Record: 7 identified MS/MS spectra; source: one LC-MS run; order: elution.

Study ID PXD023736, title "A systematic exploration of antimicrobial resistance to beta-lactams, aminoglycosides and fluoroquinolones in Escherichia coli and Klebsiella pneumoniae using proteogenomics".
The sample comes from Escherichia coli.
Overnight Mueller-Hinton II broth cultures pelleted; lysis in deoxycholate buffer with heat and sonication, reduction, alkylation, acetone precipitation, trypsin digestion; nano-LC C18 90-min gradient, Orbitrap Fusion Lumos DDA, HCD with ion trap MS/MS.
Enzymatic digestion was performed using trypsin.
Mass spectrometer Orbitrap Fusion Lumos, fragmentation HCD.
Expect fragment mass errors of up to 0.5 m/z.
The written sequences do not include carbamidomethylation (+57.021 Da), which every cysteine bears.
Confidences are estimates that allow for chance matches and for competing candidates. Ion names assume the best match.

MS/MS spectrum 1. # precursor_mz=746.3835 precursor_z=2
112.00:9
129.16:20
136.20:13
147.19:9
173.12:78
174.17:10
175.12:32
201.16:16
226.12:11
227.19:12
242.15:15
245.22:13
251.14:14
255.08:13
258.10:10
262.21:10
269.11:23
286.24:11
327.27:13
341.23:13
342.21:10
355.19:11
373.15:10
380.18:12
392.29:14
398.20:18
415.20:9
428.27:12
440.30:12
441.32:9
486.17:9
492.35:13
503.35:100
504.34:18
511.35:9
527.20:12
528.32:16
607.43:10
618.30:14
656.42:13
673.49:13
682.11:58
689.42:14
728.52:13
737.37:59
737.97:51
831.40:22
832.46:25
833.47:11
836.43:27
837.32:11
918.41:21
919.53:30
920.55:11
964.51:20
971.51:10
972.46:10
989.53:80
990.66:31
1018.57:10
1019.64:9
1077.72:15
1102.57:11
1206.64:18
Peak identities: 503.35 is y4+; 989.53 is b8+; 737.37 is prec-H2O++; 682.11 is y11++; 175.12 is y1+; 990.66 is b8+ 13C; 836.43 is y7+; 269.11 is b2-NH3+; 964.51 is y8+; 398.20 is b3-NH3+; 504.34 is y4+ 13C; 1206.64 is y10+; 528.32 is b4+; 1077.72 is y9+; 689.42 is y6+; 618.30 is y5+; 656.42 is b5+; 286.24 is b2+; 837.32 is y7+ 13C; 1102.57 is b9+; 262.21 is y2+; 258.10 is a2+; 972.46 is b8-NH3+; 971.51 is b8-H2O+; 511.35 is b4-NH3+; 415.20 is b3+
Putative IDs:
* ERELQFADLQSR	secure
Calculated mass: 1490.7478 Da

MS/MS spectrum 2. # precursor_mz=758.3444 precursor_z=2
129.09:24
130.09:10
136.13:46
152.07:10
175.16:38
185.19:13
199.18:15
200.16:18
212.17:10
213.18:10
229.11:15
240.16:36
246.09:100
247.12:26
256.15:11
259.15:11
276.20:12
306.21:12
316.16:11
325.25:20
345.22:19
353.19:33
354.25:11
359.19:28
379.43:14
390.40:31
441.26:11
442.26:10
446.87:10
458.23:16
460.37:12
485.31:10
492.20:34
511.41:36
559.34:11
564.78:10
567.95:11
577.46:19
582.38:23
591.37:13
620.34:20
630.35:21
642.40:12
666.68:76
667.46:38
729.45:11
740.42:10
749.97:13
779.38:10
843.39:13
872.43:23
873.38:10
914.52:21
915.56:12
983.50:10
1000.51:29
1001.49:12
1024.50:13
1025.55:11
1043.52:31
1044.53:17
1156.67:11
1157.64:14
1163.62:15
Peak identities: 136.13 is imm. Y; 175.16 is y1+; 240.16 is b2+; 492.20 is y3+; 353.19 is b3+; 1000.51 is y7+; 582.38 is y8++; 872.43 is y6+; 325.25 is a3+; 620.34 is y4+; 1163.62 is y8+; 379.43 is y5++; 1024.50 is b8+; 1001.49 is y7+ 13C; 306.21 is y2+; 354.25 is b3+ 13C; 212.17 is a2+; 873.38 is y6+ 13C; 983.50 is y7-NH3+
Putative IDs:
* (pyro)-QQLYQDHQWMR	secure
Calculated mass: 1514.6725 Da

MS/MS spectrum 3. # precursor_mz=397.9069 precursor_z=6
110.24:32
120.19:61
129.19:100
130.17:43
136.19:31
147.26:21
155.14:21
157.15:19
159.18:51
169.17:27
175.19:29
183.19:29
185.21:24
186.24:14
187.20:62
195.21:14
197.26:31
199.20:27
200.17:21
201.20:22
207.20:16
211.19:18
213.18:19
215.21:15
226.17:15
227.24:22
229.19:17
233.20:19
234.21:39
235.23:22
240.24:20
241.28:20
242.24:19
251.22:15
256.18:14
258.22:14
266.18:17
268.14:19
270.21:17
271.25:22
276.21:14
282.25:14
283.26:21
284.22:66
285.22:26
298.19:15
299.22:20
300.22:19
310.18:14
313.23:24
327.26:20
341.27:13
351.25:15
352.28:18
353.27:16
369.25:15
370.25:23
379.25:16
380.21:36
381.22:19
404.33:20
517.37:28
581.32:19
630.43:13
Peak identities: 129.19 is y1-H2O+; 159.18 is imm. W; 234.21 is y2+; 110.24 is imm. H; 185.21 is b2+; 313.23 is b3+; 147.26 is y1+; 157.15 is a2+ or b3++
Putative IDs:
* LAKLEKWQTHLINPHIILSK	probable
Calculated mass: 2381.3947 Da

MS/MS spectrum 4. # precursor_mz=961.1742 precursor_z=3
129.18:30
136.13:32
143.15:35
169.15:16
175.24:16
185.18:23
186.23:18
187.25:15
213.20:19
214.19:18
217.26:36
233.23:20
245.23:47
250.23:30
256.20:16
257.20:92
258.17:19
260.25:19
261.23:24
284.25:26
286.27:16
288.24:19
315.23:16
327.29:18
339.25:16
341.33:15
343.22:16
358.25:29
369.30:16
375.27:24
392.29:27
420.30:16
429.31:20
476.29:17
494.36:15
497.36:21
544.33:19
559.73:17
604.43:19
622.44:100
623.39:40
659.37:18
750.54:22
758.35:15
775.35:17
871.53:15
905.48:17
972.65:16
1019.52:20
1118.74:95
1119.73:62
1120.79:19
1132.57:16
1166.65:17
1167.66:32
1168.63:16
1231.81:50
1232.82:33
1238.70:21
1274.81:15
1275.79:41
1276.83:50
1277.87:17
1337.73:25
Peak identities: 622.44 is y5+; 1118.74 is y10+; 257.20 is b3+; 1119.73 is y10+ 13C; 1231.81 is y11+; 623.39 is y5+ 13C; 143.15 is b2+; 1232.82 is y11+ 13C; 136.13 is imm. Y; 129.18 is y1-H2O+ or b3++; 392.29 is a4+; 284.25 is y2+; 750.54 is y6+; 604.43 is y5-H2O+; 420.30 is b4+
Putative IDs:
* AANYPFIADDMDNLVLPASLKPLQHK	probable
Calculated mass: 2880.4844 Da

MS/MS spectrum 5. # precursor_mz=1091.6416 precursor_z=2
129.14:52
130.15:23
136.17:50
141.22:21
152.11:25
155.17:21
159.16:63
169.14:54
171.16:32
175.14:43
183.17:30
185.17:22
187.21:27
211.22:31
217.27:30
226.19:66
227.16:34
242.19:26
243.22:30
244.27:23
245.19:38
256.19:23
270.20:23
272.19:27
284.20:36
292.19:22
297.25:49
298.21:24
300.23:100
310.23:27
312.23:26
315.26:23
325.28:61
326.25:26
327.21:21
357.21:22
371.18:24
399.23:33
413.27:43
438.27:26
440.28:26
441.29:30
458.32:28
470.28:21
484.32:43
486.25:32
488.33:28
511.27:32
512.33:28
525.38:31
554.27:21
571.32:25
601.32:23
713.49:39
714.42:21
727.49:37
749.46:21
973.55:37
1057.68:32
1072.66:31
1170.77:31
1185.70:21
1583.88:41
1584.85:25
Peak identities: 136.17 is imm. Y; 175.14 is y1+; 484.32 is y4+; 713.49 is y6+; 1057.68 is y10+; 211.22 is b2+; 1170.77 is y11+; 183.17 is a2+; 310.23 is b3+; 438.27 is b4+; 270.20 is y2-H2O+; 601.32 is b5+; 292.19 is b3-H2O+
Putative IDs:
* IPVQYLANLLTAGDTKPVLR	probable
Calculated mass: 2181.2521 Da

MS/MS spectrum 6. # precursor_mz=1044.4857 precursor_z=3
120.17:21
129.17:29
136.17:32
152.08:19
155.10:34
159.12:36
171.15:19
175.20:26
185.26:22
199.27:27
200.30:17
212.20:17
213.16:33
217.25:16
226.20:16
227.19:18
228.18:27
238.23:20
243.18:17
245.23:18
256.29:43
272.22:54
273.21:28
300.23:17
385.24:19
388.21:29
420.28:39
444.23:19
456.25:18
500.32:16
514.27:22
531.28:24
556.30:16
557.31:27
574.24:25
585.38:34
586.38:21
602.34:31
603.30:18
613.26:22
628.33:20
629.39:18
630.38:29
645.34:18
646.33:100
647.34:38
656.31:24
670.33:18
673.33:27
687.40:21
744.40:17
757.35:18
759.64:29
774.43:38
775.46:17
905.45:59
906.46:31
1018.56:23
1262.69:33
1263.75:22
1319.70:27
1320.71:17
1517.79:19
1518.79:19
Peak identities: 646.33 is y6+; 905.45 is y8+; 420.28 is y4+; 647.34 is y6+ 13C; 774.43 is y7+; 159.12 is imm. W; 1262.69 is y11+; 906.46 is y8+ 13C; 759.64 is y14++; 557.31 is b5-NH3+; 1319.70 is y12+; 175.20 is y1+; 574.24 is b5+; 531.28 is y5-H2O+; 1018.56 is y9+; 1263.75 is y11+ 13C; 687.40 is b6+; 120.17 is imm. F; 628.33 is y6-H2O+; 1518.79 is y14+ 13C; 1517.79 is y14+; 757.35 is y7-NH3+ or b15++; 670.33 is b6-NH3+; 1320.71 is y12+ 13C; 775.46 is y7+ 13C; 556.30 is b5-H2O+
Putative IDs:
* WTGNDIPDFGNAAPGTPTGPFIMQPEGMGR	probable
Calculated mass: 3130.4277 Da

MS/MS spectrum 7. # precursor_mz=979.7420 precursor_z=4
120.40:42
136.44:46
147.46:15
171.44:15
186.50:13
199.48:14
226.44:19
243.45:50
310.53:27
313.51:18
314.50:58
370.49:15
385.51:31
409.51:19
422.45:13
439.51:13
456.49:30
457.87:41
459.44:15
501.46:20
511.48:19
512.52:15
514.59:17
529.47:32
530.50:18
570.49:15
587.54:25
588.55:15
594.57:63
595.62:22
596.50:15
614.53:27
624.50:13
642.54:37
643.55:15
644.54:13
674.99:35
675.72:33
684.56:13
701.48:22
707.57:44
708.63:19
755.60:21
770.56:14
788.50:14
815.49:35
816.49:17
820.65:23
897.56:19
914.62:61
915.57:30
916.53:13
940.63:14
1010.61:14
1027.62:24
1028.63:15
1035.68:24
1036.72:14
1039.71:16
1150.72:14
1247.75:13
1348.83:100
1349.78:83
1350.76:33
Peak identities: 1348.83 is y12+; 1349.78 is y12+ 13C; 594.57 is y5+; 914.62 is b10+; 314.50 is b3+; 243.45 is b2+; 136.44 is imm. Y; 707.57 is y6+; 120.40 is imm. F; 674.99 is y12++; 815.49 is b9+; 385.51 is b4+; 915.57 is b10+ 13C; 456.49 is b5+; 310.53 is y2+; 587.54 is b6+; 1027.62 is b11+; 1035.68 is y9+ or y19++; 820.65 is y7+; 701.48 is b8+; 595.62 is y5+ 13C; 409.51 is y3+; 897.56 is b10-NH3+; 708.63 is y6+ 13C; 816.49 is b9+ 13C; 147.46 is y1+; 1028.63 is b11+ 13C; 570.49 is b6-NH3+; 1150.72 is y10+; 1010.61 is b11-NH3+; 1247.75 is b13+; 684.56 is b8-NH3+
Putative IDs:
* NQAAAMGGNVIYGISSPSQGMLSSFVPTDSQIIGQVYK	secure
Calculated mass: 3914.9183 Da